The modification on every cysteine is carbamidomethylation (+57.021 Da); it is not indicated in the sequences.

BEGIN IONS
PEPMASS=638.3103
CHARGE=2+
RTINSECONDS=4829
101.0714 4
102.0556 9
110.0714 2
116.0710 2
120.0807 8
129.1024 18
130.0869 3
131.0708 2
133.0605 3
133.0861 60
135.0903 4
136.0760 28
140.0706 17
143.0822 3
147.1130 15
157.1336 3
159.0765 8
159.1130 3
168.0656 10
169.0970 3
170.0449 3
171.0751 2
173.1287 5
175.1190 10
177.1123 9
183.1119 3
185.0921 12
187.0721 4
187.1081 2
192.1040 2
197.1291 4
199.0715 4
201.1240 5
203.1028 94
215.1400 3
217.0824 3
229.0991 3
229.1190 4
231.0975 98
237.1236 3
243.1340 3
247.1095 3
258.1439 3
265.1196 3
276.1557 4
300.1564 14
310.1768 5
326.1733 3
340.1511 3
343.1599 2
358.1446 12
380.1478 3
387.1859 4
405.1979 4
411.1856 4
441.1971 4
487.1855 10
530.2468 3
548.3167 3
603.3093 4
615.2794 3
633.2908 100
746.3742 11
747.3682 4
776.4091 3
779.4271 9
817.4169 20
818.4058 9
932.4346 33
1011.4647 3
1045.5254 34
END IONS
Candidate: TELDALPMEEK
Estimated confidence: high
Mods: none
Molecular formula: C54H90N12O21S
Monoisotopic mass: 1274.6064 Da
Precursor mass error: -0.3 ppm
Matched intensity: 66%
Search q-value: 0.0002
Assigned peaks:
102.0556 → Imm-E
129.1024 → y1-H2O+
130.0869 → y1-NH3+
147.1130 → y1+
159.0765 → int(DA-CO)
187.0721 → int(DA)
201.1240 → int(LD-CO)
203.1028 → a2+
215.1400 → int(EL-CO)
229.0991 → int(PM)
229.1190 → int(LD)
231.0975 → b2+
243.1340 → int(EL)
258.1439 → y2-H2O+
276.1557 → y2+
300.1564 → int(LDA)
326.1733 → b3-H2O+
358.1446 → int(PME)
387.1859 → y3-H2O+
405.1979 → y3+
441.1971 → b4-H2O+
487.1855 → int(PMEE)
530.2468 → b5+
615.2794 → y5-H2O+
633.2908 → y5+
746.3742 → y6+
817.4169 → y7+
932.4346 → y8+
1045.5254 → y9+

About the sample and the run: The enzyme used for digestion was trypsin. Acquisition details: instrument Q Exactive HF, fragmentation HCD.